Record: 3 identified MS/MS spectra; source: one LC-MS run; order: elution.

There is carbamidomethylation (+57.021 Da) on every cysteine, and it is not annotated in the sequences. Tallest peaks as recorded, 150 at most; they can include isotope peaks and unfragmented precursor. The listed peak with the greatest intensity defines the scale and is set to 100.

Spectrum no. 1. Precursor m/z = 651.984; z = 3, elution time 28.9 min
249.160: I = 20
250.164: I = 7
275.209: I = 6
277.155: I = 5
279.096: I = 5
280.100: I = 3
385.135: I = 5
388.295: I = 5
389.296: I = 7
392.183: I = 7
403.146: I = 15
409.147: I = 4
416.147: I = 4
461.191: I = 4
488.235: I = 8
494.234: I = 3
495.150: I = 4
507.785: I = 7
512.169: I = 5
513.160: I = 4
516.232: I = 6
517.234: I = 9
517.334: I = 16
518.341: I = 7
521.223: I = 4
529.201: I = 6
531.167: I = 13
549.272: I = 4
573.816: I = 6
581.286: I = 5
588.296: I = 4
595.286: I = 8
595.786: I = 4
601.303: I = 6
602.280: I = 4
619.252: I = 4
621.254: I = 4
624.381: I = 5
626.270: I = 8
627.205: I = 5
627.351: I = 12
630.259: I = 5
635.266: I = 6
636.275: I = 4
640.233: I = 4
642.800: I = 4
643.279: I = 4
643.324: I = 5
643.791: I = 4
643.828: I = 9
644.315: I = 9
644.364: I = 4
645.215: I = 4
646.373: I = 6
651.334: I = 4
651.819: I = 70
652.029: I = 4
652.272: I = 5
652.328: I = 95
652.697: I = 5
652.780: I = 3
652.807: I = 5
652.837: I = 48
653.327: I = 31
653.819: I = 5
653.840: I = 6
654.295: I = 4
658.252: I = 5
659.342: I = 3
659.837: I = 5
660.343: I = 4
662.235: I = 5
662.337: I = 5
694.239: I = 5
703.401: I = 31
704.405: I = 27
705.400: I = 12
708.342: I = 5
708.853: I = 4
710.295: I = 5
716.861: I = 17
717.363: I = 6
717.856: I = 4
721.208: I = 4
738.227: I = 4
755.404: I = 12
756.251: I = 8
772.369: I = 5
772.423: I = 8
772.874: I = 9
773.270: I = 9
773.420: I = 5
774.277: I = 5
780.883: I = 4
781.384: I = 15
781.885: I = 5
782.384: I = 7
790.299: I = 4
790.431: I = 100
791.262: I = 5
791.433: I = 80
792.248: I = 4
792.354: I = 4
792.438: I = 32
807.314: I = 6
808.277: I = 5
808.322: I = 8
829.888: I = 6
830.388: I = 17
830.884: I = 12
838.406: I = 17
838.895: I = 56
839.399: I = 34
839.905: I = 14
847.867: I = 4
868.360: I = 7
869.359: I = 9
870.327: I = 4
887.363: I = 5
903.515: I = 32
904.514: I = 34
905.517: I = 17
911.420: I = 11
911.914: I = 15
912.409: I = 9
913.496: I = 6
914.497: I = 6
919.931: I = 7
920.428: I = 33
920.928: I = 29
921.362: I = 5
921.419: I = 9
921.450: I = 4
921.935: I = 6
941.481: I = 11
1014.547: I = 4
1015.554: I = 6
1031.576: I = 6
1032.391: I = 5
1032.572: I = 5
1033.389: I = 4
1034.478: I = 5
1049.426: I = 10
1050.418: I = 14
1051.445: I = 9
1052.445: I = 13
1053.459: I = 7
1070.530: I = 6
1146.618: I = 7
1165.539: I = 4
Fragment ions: 275.21 = y2 +KK | 388.30 = y3 +I | 517.33 = y4 +E | 646.37 = y5 +E | 703.40 = y6 +G | 790.43 = y7 +S | 903.52 = y8 +I | 1146.62 = y10 +NE | 573.82 = y10 2+ | 659.84 = y12 2+ +GD | 716.86 = y13 2+ +N | 781.38 = y14 2+ +E | 838.90 = y15 2+ +D | 920.43 = y16 2+ +Y | 277.16 = b2 +IY | 392.18 = b3 +D | 521.22 = b4 +E | 635.27 = b5 +N | 807.31 = b7 +GD | 921.36 = b8 +N | 1050.42 = b9 +E | 772.42 = y7-H2O | 1014.55 = y9-H2O | 1015.55 = y9-NH3 | 507.79 = y9-H2O 2+ | 708.34 = y13-NH3 2+ | 772.37 = y14-H2O 2+ | 772.87 = y14-NH3 2+ | 829.89 = y15-H2O 2+ | 830.39 = y15-NH3 2+ | 911.42 = y16-H2O 2+ | 911.91 = y16-NH3 2+ | 790.30 = b7-NH3 | 1032.39 = b9-H2O | 249.16 = a2 | 279.10 = internal YD | 403.15 = internal SGEE | 250.16 = a2 iso1 | 518.34 = y4 iso1 | 636.28 = b5 iso1 | 660.34 = y12 2+ iso1 | 704.41 = y6 iso1 | 717.36 = y13 2+ iso1 | 773.42 = y7-H2O iso1 | 781.89 = y14 2+ iso1 | 782.38 = y14 2+ iso2 | 791.43 = y7 iso1 | 792.44 = y7 iso2 | 808.32 = b7 iso1 | 830.88 = y15-NH3 2+ iso1 | 839.40 = y15 2+ iso1 | 839.91 = y15 2+ iso2 | 904.51 = y8 iso1 | 905.52 = y8 iso2 | 912.41 = y16-NH3 2+ iso1 | 920.93 = y16 2+ iso1 | 1033.39 = b9-H2O iso1
What it could be:
1) IYDENGDNEISGEEIKK at M+1 (strong)
Modified residues: none

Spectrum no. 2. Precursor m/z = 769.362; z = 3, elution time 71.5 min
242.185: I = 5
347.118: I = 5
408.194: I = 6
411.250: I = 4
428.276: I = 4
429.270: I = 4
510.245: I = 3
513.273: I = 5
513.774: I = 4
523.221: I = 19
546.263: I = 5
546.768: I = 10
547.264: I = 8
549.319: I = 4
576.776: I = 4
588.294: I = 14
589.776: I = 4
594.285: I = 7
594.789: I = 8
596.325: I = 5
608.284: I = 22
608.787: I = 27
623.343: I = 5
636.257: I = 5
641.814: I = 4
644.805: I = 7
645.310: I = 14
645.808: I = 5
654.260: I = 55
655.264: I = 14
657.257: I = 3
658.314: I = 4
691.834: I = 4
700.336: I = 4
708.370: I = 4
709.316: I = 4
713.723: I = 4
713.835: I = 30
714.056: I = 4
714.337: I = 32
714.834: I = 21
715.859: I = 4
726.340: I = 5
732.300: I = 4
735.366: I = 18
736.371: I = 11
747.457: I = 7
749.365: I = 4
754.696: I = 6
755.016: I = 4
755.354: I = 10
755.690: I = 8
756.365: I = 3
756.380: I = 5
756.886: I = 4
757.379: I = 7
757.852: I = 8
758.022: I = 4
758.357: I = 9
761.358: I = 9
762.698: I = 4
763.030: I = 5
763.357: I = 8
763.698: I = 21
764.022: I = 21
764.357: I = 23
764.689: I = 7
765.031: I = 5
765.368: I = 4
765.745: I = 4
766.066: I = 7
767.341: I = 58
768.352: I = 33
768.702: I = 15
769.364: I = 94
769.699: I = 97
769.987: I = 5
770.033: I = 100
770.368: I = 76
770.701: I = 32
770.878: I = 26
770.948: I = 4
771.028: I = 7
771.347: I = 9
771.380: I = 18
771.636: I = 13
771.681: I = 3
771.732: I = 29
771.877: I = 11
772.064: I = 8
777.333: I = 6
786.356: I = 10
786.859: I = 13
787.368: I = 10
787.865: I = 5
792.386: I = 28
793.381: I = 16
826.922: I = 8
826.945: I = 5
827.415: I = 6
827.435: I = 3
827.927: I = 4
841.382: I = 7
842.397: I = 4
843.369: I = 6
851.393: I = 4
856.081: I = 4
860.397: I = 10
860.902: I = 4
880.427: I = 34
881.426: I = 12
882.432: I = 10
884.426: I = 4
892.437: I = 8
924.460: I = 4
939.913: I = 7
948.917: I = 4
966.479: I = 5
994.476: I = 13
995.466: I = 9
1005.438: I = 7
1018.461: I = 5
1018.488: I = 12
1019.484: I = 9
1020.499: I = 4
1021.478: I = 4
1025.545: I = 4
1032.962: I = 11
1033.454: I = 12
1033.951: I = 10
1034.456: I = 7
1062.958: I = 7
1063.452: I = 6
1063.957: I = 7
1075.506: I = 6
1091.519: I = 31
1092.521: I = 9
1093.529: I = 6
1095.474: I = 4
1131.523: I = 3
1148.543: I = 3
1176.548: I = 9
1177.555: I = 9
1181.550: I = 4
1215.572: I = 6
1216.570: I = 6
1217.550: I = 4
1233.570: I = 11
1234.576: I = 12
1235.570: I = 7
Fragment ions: 408.19 = y3 +CTK | 523.22 = y4 +D | 654.26 = y5 +M | 767.34 = y6 +L | 880.43 = y7 +L | 994.48 = y8 +N | 1091.52 = y9 +P | 546.26 = y9 2+ | 1148.54 = y10 +G | 644.81 = y12 2+ +GT(-18.01) | 709.32 = y13 2+ +E | 757.85 = y14 2+ +P | 786.36 = y15 2+ +G | 939.91 = y17 2+ +CF | 1032.96 = y18 2+ +W | 242.19 = b2 +KI | 588.29 = b4 +WC | 735.37 = b5 +F | 792.39 = b6 +G | 1018.49 = b8 +PE | 1075.51 = b9 +G | 1215.57 = b11 +T(-18.01)G | 608.28 = b11 2+ | 713.84 = b13 2+ +PN | 826.92 = b15 2+ +LL | 892.44 = b16 2+ +M | 636.26 = y5-H2O | 1131.52 = y10-NH3 | 851.39 = y16-NH3 2+ | 761.36 = b14-H2O 2+ | 763.36 = precursor-H2O 3+ | 763.70 = precursor-NH3 3+ | 769.36 = precursor 3+ | 347.12 = internal WC | 608.79 = b11 2+ iso1 | 655.26 = y5 iso1 | 714.34 = b13 2+ iso1 | 714.83 = b13 2+ iso2 | 736.37 = b5 iso1 | 758.36 = y14 2+ iso1 | 768.35 = y6 iso1 | 769.70 = precursor 3+ iso1 | 770.03 = precursor 3+ iso2 | 770.37 = precursor 3+ iso3 | 786.86 = y15 2+ iso1 | 787.37 = y15 2+ iso2 | 787.87 = y15 2+ iso3 | 881.43 = y7 iso1 | 882.43 = y7 iso2 | 1019.48 = b8 iso1 | 1092.52 = y9 iso1 | 1093.53 = y9 iso2 | 1216.57 = b11 iso1
What it could be:
1) KIWCFGPEGT(-18.01)GPNLLMDCTK (strong)
Modified residues: dehydration on T10

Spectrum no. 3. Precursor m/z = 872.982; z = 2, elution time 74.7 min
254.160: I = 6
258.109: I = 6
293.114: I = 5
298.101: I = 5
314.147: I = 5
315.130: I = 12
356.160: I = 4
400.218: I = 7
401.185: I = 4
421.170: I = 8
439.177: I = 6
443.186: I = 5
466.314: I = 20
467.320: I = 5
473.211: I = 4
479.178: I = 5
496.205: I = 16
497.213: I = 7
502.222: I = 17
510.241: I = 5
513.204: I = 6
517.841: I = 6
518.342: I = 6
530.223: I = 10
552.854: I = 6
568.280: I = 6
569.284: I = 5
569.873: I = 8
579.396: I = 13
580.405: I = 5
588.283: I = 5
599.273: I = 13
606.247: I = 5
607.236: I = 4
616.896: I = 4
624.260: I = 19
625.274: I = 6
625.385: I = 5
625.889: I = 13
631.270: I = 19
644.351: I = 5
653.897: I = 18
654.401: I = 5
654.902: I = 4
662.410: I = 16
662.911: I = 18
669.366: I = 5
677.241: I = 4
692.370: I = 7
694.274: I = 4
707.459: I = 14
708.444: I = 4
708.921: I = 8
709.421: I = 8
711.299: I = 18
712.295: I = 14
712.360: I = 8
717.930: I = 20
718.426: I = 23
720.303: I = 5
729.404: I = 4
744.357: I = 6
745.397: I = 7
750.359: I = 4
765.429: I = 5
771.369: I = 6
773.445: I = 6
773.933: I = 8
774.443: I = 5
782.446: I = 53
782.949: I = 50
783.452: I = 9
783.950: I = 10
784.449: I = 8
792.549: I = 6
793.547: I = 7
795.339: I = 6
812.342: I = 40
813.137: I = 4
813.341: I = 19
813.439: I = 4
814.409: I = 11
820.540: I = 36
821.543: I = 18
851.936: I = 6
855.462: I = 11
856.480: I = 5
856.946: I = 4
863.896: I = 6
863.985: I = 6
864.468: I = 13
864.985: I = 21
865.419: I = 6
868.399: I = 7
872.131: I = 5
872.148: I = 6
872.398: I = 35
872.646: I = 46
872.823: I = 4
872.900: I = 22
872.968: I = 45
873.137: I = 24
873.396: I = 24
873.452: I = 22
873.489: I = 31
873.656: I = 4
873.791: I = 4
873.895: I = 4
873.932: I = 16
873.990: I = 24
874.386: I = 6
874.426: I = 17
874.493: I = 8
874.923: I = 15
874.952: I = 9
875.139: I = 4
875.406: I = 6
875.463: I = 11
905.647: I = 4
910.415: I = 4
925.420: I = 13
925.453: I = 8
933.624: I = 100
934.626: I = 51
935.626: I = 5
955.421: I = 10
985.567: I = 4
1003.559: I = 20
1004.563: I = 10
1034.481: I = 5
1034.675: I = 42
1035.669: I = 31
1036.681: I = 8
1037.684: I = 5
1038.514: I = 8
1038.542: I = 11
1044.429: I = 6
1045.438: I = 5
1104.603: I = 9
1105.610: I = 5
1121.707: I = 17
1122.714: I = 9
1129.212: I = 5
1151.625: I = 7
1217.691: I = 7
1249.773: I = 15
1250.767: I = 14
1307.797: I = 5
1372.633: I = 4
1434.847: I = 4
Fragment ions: 439.18 = y3 +QEY | 496.21 = y4 +G | 624.26 = y5 +Q | 711.30 = y6 +S | 812.34 = y7 +T | 925.42 = y8 +I | 1038.51 = y9 +L | 254.16 = b2 +RP | 466.31 = b4 +LV | 579.40 = b5 +L | 707.46 = b6 +Q | 820.54 = b7 +L | 933.62 = b8 +I | 1034.68 = b9 +T | 517.84 = b9 2+ | 1121.71 = b10 +S | 1249.77 = b11 +Q | 625.39 = b11 2+ | 653.90 = b12 2+ +G | 1434.85 = b13 +Q | 717.93 = b13 2+ | 782.45 = b14 2+ +E | 293.11 = y2-H2O | 421.17 = y3-H2O | 479.18 = y4-NH3 | 606.25 = y5-H2O | 607.24 = y5-NH3 | 694.27 = y6-NH3 | 708.92 = b13-H2O 2+ | 709.42 = b13-NH3 2+ | 773.45 = b14-H2O 2+ | 773.93 = b14-NH3 2+ | 792.55 = a7 | 863.99 = precursor-H2O 2+ | 864.47 = precursor-NH3 2+ | 258.11 = internal QE | 314.15 = internal QGQ | 315.13 = internal GQE | 443.19 = internal QGQE | 467.32 = b4 iso1 | 518.34 = b9 2+ iso1 | 580.41 = b5 iso1 | 654.40 = b12 2+ iso1 | 654.90 = b12 2+ iso2 | 718.43 = b13 2+ iso1 | 782.95 = b14 2+ iso1 | 783.45 = b14 2+ iso2 | 783.95 = b14 2+ iso3 | 813.34 = y7 iso1 | 821.54 = b7 iso1 | 934.63 = b8 iso1 | 935.63 = b8 iso2 | 1122.71 = b10 iso1 | 1250.77 = b11 iso1
What it could be:
1) RPLVLQLITSQGQEY (very strong)
Modified residues: none
Specificity: one end was not made by the enzyme

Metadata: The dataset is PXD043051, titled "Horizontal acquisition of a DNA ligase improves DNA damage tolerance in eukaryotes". Species: Adineta vaga. Recorded for this sample: material: whole animal soluble protein extract. Enzyme used for proteolysis: trypsin. What were the spectra measured on? timsTOF Pro.